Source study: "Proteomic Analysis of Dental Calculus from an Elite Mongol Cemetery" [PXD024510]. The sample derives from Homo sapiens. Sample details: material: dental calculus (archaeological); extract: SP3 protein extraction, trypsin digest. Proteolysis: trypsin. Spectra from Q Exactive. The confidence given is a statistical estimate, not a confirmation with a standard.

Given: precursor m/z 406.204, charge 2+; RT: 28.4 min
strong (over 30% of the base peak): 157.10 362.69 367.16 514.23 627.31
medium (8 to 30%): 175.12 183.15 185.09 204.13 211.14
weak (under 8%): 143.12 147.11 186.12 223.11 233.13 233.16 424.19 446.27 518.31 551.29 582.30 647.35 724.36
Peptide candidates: {"SPLFM[+31.9898]GK": 0.90}
Chemical formula: C36H58N8O11S
Theoretical neutral mass: 810.3946 Da
Intensity explained: 88%
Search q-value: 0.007
Source protein: Alpha-1-antitrypsin (SERPINA1, P01009)
Fragment ions: 147.11 (y1), 157.10 (a2), 183.15 (int PL-CO), 185.09 (b2), 186.12 (y2-H2O), 204.13 (y2), 211.14 (int PL), 362.69 (y6 2+), 367.16 (y3), 424.19 (int LFM[+31.9898]), 514.23 (y4), 627.31 (y5), 724.36 (y6)